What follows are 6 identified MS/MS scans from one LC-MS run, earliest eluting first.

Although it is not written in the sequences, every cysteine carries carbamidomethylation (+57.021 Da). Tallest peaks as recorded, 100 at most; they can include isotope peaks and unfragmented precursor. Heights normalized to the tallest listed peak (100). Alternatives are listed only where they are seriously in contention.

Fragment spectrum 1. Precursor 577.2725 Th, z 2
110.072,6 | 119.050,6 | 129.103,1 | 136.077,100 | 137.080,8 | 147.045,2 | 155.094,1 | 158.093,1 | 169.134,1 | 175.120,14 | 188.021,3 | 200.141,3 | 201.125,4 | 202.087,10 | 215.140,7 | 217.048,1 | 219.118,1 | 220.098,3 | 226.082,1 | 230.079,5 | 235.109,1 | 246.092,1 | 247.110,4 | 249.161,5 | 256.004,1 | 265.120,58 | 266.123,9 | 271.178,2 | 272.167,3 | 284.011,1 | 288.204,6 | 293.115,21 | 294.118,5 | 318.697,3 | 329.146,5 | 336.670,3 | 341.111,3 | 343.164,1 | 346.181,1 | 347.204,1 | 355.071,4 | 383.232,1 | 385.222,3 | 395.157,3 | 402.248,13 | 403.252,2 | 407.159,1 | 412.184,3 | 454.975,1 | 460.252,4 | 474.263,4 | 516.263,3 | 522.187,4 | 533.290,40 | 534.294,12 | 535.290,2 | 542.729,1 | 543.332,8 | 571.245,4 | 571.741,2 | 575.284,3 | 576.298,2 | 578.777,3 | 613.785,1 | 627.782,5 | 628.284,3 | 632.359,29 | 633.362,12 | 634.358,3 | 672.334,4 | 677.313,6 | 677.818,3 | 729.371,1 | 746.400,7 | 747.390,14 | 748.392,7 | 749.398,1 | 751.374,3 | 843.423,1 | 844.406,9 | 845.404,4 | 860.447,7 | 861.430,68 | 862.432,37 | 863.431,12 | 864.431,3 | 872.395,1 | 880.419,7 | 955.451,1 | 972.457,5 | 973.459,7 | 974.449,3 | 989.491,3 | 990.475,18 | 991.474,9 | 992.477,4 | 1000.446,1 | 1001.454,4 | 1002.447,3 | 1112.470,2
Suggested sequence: YENN[Deamidated]VMNIR (0.90); alternatively YEN[Deamidated]NVMNIR (0.05)
Too few site-determining ions to place the modification firmly.
PTMs: deamidation on N4
Elemental formula: C48H76N14O17S
Peaks accounted for (top candidate): 136.077 imm. Y; 861.430 y7; 265.120 a2; 533.290 y4; 862.432 y7 13C; 632.359 y5; 293.115 b2; 990.475 y8; 175.120 y1; 747.390 y6; 402.248 y3; 633.362 y5 13C; 534.294 y4 13C; 863.431 y7 13C2; 991.474 y8 13C; 266.123 a2 13C; 844.406 y7-NH3; 137.080 imm. Y 13C; 748.392 y6 13C; 288.204 y2; 230.079 NN[Deamidated] internal; 329.146 NN[Deamidated]V internal; 972.457 y8-H2O; 294.118 b2 13C; 992.477 y8 13C2; 845.404 y7-NH3 13C; 522.187 b4; 516.263 y4-NH3; 385.222 y3-NH3; 864.431 y7 13C3; 271.178 y2-NH3; 403.252 y3 13C; 407.159 b3; 158.093 y1-NH3; 749.398 y6 13C2; 246.092 MN internal

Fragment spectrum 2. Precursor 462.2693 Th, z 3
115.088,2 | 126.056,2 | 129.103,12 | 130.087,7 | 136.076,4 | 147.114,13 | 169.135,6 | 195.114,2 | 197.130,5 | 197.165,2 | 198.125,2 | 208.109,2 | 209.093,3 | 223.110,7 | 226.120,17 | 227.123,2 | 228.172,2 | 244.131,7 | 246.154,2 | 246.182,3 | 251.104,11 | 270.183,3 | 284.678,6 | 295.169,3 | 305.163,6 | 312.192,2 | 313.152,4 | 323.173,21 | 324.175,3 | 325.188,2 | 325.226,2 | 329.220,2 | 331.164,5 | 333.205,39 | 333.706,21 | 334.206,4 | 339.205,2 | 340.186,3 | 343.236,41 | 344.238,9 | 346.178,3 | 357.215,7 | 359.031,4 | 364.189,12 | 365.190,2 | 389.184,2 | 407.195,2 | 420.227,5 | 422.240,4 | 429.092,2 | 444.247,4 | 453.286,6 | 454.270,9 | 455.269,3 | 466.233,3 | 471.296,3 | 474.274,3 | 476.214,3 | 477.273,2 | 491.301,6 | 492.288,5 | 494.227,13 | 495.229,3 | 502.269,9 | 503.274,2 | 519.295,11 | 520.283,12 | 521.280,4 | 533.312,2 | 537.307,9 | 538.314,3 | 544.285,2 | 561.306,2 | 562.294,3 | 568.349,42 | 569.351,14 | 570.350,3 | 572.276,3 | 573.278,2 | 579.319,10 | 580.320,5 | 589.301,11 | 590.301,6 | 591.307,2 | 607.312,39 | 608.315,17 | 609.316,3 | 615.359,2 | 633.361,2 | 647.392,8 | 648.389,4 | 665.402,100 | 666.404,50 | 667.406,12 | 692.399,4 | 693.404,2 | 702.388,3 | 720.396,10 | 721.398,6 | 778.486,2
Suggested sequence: DKSYLLPPQPVK (0.99)
PTMs: none
Elemental formula: C65H105N15O18
Protein match: Calcipressin-3 (RCAN3, Q9UKA8)
Peaks accounted for: 665.402 y6; 666.404 y6 13C; 568.349 y5; 343.236 y3; 607.312 b5; 333.205 y6 2+; 333.706 y6 2+ 13C; 323.173 PPQ internal; 226.120 b2-H2O; 608.315 b5 13C; 569.351 y5 13C; 494.227 b4; 147.114 y1; 129.103 y1-H2O; 667.406 y6 13C2; 364.189 SYL internal; 251.104 SY internal; 589.301 b5-H2O; 519.295 PPQPV internal; 579.319 a5; 720.396 b6; 344.238 y3 13C; 454.270 y4-NH3; 130.087 y1-NH3; 244.131 b2; 223.110 SY-CO internal; 721.398 b6 13C; 169.135 PV-CO internal; 284.678 y5 2+; 590.301 b5-H2O 13C; 453.286 y4-H2O; 580.320 a5 13C; 331.164 b3; 420.227 PPQP internal; 492.288 KSYL internal; 197.130 PV internal; 136.076 imm. Y; 422.240 PQPV internal; 692.399 a6; 334.206 y6 2+ 13C2; 313.152 b3-H2O; 471.296 y4; 702.388 b6-H2O; 476.214 b4-H2O; 324.175 PPQ internal 13C; 609.316 b5 13C2; 346.178 SYL-H2O internal; 455.269 y4-NH3 13C; 570.350 y5 13C2; 495.229 b4 13C; 246.182 y2; 466.233 a4; 561.306 b10-H2O 2+; 325.226 y3-H2O; 778.486 y7; 325.188 QPV internal; 365.190 SYL internal 13C; 195.114 PP internal; 693.404 a6 13C; 228.172 y2-H2O; 477.273 SYLL internal; 591.307 b5-H2O 13C2; 227.123 b2-H2O 13C

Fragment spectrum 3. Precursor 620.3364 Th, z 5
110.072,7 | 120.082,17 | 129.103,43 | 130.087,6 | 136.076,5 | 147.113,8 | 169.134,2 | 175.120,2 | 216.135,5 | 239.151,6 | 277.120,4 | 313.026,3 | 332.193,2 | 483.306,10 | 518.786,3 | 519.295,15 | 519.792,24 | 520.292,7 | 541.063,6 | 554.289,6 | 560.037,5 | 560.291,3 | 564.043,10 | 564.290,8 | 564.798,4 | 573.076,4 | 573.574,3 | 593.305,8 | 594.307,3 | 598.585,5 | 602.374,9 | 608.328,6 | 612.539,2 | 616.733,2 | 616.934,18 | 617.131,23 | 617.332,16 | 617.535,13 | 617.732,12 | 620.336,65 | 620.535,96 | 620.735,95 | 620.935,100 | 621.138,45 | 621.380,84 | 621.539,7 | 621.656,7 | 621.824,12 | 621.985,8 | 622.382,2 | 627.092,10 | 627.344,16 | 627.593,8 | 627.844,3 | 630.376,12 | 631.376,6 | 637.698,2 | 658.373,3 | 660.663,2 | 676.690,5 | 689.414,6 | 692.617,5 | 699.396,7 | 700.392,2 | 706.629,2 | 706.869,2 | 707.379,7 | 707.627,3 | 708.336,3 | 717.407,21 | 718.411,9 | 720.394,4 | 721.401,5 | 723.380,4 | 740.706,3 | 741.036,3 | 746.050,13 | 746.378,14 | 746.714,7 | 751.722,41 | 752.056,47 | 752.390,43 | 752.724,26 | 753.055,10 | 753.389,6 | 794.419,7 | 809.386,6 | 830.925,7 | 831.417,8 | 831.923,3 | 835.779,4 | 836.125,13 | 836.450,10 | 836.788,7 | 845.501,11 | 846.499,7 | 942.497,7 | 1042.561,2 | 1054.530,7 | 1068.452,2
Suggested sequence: VRINFSKPEAAARARIELHETDFNGQK (0.90)
PTMs: none
Elemental formula: C135H217N43O41
Protein match: Calcipressin-3 (RCAN3, Q9UKA8)
Peaks accounted for: 620.935 p 5+ 13C3; 620.535 p 5+ 13C; 620.735 p 5+ 13C2; 620.336 p 5+; 752.056 y20 3+ 13C; 129.103 y1-H2O; 752.390 y20 3+ 13C2; 751.722 y20 3+; 752.724 y20 3+ 13C3; 617.131 p-NH3 5+ 13C; 717.407 b6; 616.934 p-NH3 5+; 120.082 imm. F; 617.332 p-NH3 5+ 13C2; 617.535 p-NH3 5+ 13C3; 630.376 b5; 845.501 b7; 483.306 b4; 718.411 b6 13C; 147.113 y1; 593.305 y5; 699.396 b6-H2O; 794.419 y21 3+; 110.072 imm. H; 846.499 b7 13C; 809.386 y7; 239.151 b2-NH3; 130.087 y1-NH3; 689.414 a6; 631.376 b5 13C; 835.779 b22 3+; 708.336 y6; 594.307 y5 13C; 616.733 p-H2O 5+; 332.193 y3

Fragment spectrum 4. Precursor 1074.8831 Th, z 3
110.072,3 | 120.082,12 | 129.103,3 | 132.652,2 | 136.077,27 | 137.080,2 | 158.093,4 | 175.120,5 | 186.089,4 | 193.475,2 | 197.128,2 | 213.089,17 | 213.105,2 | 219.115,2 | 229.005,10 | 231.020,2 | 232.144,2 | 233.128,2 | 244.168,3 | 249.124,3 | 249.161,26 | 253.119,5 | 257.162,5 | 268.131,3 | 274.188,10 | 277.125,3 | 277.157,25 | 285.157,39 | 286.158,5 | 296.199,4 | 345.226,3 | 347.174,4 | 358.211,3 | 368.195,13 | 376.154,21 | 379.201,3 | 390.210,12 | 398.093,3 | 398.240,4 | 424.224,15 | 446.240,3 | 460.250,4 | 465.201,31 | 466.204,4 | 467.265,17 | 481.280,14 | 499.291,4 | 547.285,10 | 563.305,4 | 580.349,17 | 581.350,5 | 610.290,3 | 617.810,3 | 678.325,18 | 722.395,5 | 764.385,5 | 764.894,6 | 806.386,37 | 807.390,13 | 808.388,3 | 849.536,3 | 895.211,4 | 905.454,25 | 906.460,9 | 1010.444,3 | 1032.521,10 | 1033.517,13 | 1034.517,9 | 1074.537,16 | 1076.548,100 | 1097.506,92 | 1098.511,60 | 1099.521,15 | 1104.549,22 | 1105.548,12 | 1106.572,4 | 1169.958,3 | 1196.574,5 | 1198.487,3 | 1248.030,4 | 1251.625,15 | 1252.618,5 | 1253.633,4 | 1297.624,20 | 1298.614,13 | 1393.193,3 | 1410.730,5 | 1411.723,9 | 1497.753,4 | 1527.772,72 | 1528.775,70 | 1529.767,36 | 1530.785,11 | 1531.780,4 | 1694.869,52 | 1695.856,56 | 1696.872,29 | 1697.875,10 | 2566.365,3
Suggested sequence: [Acetyl]-IELHETDFNGQKLKLYFAQVQMSGEVR (0.90)
PTMs: acetylation on the N-terminus
Elemental formula: C144H224N38O44S
Protein match: Calcipressin-3 (RCAN3, Q9UKA8)
Peaks accounted for: 1527.772 y13; 1528.775 y13 13C; 806.386 y7; 1529.767 y13 13C2; 136.077 imm. Y; 905.454 y8; 1104.549 y10; 678.325 y6; 424.224 LYF internal; 1251.625 y11; 807.390 y7 13C; 1033.517 y9; 120.082 imm. F; 1105.548 y10 13C; 547.285 y5; 274.188 y2; 906.460 y8 13C; 1034.517 y9 13C; 1252.618 y11 13C; 1410.730 b24 2+; 175.120 y1; 257.162 y2-NH3; 764.385 y13 2+; 460.250 y4; 158.093 y1-NH3; 347.174 FAQ internal; 446.240 FAQV internal; 808.388 y7 13C2; 617.810 y11-NH3 2+; 110.072 imm. H; 137.080 imm. Y 13C

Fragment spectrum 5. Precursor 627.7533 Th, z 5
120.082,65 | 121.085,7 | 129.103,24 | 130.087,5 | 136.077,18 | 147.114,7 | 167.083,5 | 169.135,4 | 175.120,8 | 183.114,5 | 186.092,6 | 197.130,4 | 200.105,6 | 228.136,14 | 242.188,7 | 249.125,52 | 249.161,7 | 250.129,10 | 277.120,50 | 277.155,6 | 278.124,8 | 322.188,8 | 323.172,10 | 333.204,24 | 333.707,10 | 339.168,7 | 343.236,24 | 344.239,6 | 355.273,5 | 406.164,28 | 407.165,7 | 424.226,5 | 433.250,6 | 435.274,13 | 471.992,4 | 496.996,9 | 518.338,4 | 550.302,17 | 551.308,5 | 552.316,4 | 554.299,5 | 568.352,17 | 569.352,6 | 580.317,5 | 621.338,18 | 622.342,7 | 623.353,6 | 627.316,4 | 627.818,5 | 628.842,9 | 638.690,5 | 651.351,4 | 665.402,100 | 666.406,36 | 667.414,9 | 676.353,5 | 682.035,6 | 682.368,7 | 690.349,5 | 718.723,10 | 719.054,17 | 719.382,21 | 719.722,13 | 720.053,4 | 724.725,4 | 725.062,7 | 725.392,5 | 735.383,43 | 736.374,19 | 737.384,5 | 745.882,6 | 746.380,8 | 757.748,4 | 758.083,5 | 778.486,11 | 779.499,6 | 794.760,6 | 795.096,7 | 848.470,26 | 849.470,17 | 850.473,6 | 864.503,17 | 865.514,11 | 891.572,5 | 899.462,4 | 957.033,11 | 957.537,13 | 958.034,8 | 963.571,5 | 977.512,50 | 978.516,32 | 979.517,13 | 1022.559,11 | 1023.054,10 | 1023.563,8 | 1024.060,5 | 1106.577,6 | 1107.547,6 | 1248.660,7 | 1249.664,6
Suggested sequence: LKLYFAQVQMSGEVRDKSYLLPPQPVK (0.99)
PTMs: none
Elemental formula: C145H232N36O39S
Protein match: Calcipressin-3 (RCAN3, Q9UKA8)
Peaks accounted for: 665.402 b5; 120.082 imm. F; 666.406 b5 13C; 343.236 y3; 129.103 y1-H2O; 333.204 b5 2+; 136.077 imm. Y; 568.352 y5; 864.503 b7; 957.537 y17 2+ 13C; 1022.559 y18 2+; 865.514 b7 13C; 778.486 y7; 957.033 y17 2+; 1023.054 y18 2+ 13C; 333.707 b5 2+ 13C; 323.172 PPQ internal; 667.414 b5 13C2; 958.034 y17 2+ 13C2; 1023.563 y18 2+ 13C2; 682.368 y18 3+ 13C; 725.062 y19 3+ 13C; 242.188 b2; 121.085 imm. F 13C; 147.114 y1; 682.035 y18 3+; 344.239 y3 13C; 569.352 y5 13C; 891.572 y8; 355.273 b3; 725.392 y19 3+ 13C2; 758.083 y20 3+ 13C; 963.571 b8; 424.226 LYF internal; 1024.060 y18 2+ 13C3; 130.087 y1-NH3; 169.135 b3-H2O 2+; 757.748 y20 3+; 518.338 b4; 724.725 y19 3+

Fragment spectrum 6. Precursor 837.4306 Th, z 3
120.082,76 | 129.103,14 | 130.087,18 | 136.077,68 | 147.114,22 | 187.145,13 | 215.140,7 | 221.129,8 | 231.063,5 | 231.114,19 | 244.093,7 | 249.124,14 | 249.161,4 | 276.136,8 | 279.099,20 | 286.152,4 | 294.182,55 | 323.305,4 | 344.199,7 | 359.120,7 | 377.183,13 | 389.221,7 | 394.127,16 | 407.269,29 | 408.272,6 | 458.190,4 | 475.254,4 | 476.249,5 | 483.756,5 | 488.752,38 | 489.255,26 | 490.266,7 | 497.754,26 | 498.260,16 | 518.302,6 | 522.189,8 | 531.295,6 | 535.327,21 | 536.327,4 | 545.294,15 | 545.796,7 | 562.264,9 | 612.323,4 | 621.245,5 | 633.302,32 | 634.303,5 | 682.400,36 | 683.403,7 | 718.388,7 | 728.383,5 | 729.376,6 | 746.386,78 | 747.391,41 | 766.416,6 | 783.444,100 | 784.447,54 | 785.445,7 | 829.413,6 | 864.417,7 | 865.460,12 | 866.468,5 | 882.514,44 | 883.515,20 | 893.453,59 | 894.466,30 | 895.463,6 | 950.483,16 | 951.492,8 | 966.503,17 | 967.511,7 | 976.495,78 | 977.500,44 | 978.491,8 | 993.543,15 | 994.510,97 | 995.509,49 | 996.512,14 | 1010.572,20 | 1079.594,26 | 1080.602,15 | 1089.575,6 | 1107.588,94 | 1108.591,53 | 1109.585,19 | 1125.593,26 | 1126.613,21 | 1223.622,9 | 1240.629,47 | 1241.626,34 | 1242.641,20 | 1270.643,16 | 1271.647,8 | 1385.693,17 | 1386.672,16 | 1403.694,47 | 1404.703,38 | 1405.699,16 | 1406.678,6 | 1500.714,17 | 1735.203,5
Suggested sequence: ERFEALFTIYDDQVTFQLFK (0.99)
PTMs: none
Elemental formula: C119H172N26O34
Protein match: Calcipressin-3 (RCAN3, Q9UKA8)
Peaks accounted for: 783.444 y6; 994.510 b8; 1107.588 b9; 746.386 b6; 976.495 b8-H2O; 120.082 imm. F; 136.077 imm. Y; 893.453 b7; 294.182 y2; 784.447 y6 13C; 1108.591 b9 13C; 995.509 b8 13C; 1403.694 y11; 1240.629 y10; 977.500 b8-H2O 13C; 882.514 y7; 747.391 b6 13C; 488.752 b8-H2O 2+; 1404.703 y11 13C; 682.400 y5; 1241.626 y10 13C; 633.302 b5; 407.269 y3; 497.754 b8 2+; 489.255 b8-H2O 2+ 13C; 1079.594 a9; 1125.593 y9; 147.114 y1; 535.327 y4; 279.099 YD internal; 1010.572 y8; 883.515 y7 13C; 231.114 FT-H2O internal; 1109.585 b9 13C2; 130.087 y1-NH3; 966.503 y16-NH3 2+; 1385.693 b11; 1500.714 b12; 1270.643 b10; 1386.672 y11-NH3; 394.127 YDD internal; 498.260 b8 2+ 13C; 1405.699 y11 13C2; 1080.602 a9 13C; 993.543 y8-NH3; 545.294 b9-H2O 2+; 249.124 FT internal; 996.512 b8 13C2; 129.103 y1-H2O; 187.145 TI-CO internal; 377.183 TFQ internal; 865.460 a7; 562.264 b4; 1271.647 b10 13C; 276.136 FQ internal; 522.189 YDDQ internal; 221.129 FT-CO internal; 244.093 DQ internal; 215.140 TI internal; 545.796 b9-H2O 2+ 13C; 683.403 y5 13C; 718.388 a6; 864.417 b14 2+; 389.221 FQL internal; 359.120 DDQ internal; 490.266 TFQL internal; 785.445 y6 13C2; 518.302 y4-NH3; 408.272 y3 13C; 1089.575 b9-H2O; 766.416 y6-NH3; 866.468 a7 13C; 634.303 b5 13C; 476.249 QVTF internal; 728.383 b6-H2O; 231.063 DD internal; 458.190 DDQV internal; 536.327 y4 13C; 286.152 b2

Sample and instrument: This one is from Homo sapiens. The peptides come from proteins digested with trypsin. The data were collected using HCD fragmentation.